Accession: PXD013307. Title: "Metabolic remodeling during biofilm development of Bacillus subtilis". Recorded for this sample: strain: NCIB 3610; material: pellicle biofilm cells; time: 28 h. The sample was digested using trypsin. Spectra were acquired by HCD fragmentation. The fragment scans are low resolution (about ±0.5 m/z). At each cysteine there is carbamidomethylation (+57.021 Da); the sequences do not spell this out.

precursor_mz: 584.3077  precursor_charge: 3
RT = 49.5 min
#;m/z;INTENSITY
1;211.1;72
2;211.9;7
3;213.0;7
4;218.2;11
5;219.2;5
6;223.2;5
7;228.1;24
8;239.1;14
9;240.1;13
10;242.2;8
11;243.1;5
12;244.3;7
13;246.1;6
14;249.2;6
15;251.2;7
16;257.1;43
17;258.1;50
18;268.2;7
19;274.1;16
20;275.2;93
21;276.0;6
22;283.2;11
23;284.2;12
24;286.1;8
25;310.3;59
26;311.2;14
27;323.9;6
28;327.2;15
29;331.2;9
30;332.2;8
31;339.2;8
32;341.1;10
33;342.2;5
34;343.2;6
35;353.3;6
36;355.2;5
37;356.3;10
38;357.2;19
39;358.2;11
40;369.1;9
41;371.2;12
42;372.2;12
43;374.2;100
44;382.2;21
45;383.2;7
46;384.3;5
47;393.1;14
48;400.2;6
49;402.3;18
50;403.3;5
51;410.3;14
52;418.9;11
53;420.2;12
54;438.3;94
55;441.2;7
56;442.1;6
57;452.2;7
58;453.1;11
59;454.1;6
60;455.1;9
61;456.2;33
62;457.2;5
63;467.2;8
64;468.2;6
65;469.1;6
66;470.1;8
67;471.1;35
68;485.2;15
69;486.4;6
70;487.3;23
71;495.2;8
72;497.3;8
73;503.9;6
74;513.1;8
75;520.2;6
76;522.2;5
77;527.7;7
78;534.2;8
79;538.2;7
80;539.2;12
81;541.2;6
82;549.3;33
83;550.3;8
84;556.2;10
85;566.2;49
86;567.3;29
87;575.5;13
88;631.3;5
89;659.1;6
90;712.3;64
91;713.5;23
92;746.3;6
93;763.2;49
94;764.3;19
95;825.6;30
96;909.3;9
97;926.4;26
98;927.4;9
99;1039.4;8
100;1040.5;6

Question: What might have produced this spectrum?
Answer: KLEYNDYIYFALAK (99%)

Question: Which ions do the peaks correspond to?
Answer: 218.2 y2, 242.2 b2, 275.2 y5 2+, 331.2 y3, 343.2 a3, 353.3 b3-H2O, 371.2 b3, 382.2 b6 2+, 402.3 y4, 403.3 y4 isotope, 495.2 y8 2+, 520.2 b8 2+, 534.2 b4, 549.3 y5, 550.3 y5 isotope, 631.3 b5-NH3, 712.3 y6, 713.5 y6 isotope, 763.2 b6, 764.3 b6 isotope, 926.4 b7, 927.4 b7 isotope, 1039.4 b8, 1040.5 b8 isotope